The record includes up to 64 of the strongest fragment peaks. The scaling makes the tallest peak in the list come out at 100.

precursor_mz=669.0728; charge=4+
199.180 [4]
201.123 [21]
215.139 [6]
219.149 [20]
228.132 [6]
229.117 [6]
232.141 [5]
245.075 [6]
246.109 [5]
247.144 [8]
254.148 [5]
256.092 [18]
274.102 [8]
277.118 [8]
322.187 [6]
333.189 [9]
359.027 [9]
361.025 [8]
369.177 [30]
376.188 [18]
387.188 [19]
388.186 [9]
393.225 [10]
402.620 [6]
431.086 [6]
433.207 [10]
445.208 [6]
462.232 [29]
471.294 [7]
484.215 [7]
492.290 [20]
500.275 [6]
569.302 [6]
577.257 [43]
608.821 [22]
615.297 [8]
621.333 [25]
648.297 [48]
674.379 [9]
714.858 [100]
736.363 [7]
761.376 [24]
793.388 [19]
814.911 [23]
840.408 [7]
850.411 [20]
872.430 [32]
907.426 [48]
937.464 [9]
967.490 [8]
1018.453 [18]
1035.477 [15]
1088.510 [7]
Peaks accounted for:
333.189	y3 +ASR
462.232	y4 +E
577.257	y5 +D
648.297	y6 +A
761.376	y7 +L
608.821	y11 2+
714.858	y13 2+ +PD
814.911	y15 2+ +SL
872.430	y16 2+ +D
274.102	b2 +(+57.02)-DT
387.188	b3 +I
500.275	b4 +L
615.297	b5 +D
445.208	y4-NH3
256.092	b2-H2O
369.177	b3-H2O
246.109	a2
201.123	SL internal
215.139	TI internal
229.117	LD internal
245.075	ED internal
484.215	PDRD internal
Candidates, best first:
- (+57.02)-DTILDWEDSLPDRDLALADEASR [0.55]
- D(+57.02)TILDWEDSLPDRDLALADEASR [0.15]
- something else [0.30]
The doubt is over which residue is modified.
Precursor neutral mass: 2672.262 Da

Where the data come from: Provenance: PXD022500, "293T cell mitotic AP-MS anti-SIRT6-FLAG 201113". organism=Homo sapiens. Sample conditions: strain: HEK293T; material: cells; treatment: paclitaxel (mitotic arrest); time: mitosis; medium: DMEM with 10% fetal bovine serum; extract: anti-FLAG immunoprecipitation, in-gel digest. Proteolytic enzyme: trypsin. Acquisition details: instrument Q Exactive HF, fragmentation HCD.